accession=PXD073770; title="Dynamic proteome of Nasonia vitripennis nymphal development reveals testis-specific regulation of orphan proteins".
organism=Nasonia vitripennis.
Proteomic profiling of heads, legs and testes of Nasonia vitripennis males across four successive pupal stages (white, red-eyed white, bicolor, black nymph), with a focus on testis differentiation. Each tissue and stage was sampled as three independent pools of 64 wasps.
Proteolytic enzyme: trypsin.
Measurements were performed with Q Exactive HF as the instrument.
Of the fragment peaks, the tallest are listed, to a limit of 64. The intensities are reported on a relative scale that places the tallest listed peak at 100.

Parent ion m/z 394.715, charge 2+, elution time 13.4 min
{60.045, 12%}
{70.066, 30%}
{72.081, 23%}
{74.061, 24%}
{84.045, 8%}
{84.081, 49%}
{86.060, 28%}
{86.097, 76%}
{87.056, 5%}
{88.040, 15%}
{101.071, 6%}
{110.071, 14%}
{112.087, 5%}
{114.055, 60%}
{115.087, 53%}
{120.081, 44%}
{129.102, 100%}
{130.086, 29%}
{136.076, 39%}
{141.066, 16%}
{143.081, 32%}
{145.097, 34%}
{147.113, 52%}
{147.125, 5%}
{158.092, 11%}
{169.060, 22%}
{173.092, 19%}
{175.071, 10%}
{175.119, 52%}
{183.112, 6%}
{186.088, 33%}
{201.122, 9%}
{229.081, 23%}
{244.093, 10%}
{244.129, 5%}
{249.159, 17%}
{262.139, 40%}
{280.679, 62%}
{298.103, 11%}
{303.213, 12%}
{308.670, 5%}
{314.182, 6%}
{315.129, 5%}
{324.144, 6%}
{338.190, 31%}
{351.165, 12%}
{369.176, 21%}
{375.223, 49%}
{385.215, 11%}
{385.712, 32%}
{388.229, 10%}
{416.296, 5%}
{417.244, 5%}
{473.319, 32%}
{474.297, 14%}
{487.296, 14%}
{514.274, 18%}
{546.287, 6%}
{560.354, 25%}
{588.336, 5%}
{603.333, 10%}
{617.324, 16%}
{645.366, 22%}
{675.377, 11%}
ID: (ac)-ADSGIKR
Match probability: 0.90
Mods: acetylation on the N-terminus
Calculated mass: 787.4188 Da
Bond coverage: 6 of 6
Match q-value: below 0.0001
Source protein: SHSP domain-containing protein (100118750, A0A7M7LVB7)
Position in protein: 2-8
Observed mass: 787.415 Da
Order not fixed by the main ion series: none
Peak assignments: immonium L/I at 86.097 | y5^2 at 280.679 | b1 at 114.055 | y1 at 175.119 | immonium K-NH3 at 84.081 | y4 at 473.319 | precursor-H2O^2 at 385.712 | y6^2 at 338.190 | a1 at 86.060 | y5 at 560.354 | b2 at 229.081 | immonium D at 88.040 | y2 at 303.213 | immonium S at 60.045 | y6 at 675.377 | b3-H2O at 298.103 | y1-NH3 at 158.092 | y3 at 416.296 | immonium R-NH3 at 112.087